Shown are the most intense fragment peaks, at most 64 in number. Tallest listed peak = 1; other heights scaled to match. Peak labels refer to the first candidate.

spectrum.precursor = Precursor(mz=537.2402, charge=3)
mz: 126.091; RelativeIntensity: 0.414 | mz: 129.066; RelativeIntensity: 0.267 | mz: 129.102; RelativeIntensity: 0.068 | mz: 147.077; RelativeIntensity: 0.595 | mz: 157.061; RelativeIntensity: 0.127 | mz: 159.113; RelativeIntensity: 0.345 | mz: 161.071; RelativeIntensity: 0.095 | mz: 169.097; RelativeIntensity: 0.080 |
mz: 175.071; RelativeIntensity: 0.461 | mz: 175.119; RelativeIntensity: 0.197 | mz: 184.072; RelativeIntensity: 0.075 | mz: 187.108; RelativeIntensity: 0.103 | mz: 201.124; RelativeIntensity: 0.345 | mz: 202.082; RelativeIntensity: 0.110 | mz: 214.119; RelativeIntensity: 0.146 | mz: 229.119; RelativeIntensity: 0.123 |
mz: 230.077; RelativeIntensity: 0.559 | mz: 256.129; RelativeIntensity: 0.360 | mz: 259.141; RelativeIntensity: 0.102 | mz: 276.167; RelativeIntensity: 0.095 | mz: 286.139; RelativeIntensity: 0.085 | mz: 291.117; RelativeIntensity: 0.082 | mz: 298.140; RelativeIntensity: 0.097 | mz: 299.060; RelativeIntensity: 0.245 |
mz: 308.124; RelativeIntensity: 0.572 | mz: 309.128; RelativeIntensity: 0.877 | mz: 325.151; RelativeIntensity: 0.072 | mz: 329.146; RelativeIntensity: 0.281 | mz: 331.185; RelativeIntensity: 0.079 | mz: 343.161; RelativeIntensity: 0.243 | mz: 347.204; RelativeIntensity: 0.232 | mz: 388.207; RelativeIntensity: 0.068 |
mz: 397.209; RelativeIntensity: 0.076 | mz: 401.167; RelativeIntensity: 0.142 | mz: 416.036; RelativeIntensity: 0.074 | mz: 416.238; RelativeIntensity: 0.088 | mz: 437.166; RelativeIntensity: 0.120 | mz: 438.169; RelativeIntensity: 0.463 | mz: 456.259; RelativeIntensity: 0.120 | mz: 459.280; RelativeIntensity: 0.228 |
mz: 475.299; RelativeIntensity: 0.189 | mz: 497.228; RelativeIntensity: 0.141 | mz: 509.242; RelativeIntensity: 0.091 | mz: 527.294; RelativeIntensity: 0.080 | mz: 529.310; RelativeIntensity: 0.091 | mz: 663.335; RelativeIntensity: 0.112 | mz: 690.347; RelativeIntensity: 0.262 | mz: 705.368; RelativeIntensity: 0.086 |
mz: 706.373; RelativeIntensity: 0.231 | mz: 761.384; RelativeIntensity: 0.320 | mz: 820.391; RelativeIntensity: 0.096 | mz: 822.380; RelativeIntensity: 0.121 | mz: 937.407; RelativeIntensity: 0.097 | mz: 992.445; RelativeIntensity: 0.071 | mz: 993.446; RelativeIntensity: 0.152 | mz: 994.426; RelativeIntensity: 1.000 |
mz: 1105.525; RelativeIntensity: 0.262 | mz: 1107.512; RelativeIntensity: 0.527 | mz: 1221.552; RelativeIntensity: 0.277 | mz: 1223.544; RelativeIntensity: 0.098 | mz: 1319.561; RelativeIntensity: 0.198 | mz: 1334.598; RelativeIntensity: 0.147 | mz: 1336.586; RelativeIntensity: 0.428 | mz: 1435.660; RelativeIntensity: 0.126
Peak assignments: 175.119 is y1; 276.167 is y2; 705.368 is y5; 994.426 is y7; 1107.512 is y8; 1221.552 is y9; 259.141 is y2-NH3
Possible sequences:
  WDSNIC(cam)ELH(ox)YTR, 55%

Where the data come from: Organism: Homo sapiens. Sample conditions: strain: HEK293T; material: cell lysate pulldown; extract: neutravidin affinity pulldown. Proteolysis was carried out with trypsin. The peptides were measured on Orbitrap Exploris 480. Where isotope peaks gave a fragment's charge, it was converted to its singly charged m/z.